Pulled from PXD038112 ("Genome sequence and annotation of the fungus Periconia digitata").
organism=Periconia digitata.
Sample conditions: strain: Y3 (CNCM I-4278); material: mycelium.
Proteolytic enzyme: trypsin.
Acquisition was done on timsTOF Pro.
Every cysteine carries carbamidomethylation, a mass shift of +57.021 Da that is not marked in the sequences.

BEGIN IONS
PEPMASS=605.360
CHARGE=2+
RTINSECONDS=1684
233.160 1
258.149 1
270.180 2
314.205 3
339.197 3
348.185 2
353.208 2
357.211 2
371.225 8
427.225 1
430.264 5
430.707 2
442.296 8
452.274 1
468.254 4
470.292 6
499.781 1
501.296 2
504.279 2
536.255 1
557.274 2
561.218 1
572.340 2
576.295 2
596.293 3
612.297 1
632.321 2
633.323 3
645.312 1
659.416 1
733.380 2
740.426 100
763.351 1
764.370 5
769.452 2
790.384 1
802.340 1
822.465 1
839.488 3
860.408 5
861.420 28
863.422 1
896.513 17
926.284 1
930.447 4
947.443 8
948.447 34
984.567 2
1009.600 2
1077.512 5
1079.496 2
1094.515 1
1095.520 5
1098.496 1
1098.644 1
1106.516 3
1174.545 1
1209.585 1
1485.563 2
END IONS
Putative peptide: LSLGVPAAAPSVK - 99%
PTMs: none
Backbone bonds with an ion: 7 of 12
From protein: Elongation factor 1-alpha (PDIGIT_LOCUS4892, A0A9W4UAL4)
Measured neutral mass: 1208.705 Da
Cleavage: one end was not made by the enzyme
Order not shown by the fragments: L1-S2, P6-A7, P10-K13
Peak annotations: 430.264 = y_4; 501.296 = y_5; 572.340 = y_6; 740.426 = y_8; 839.488 = y_9; 896.513 = y_10; 1009.600 = y_11; 314.205 = b_3; 371.225 = b_4; 470.292 = b_5; 822.465 = y_9-NH3; 442.296 = a_5; 270.180 = int LGV; 357.211 = int SLGV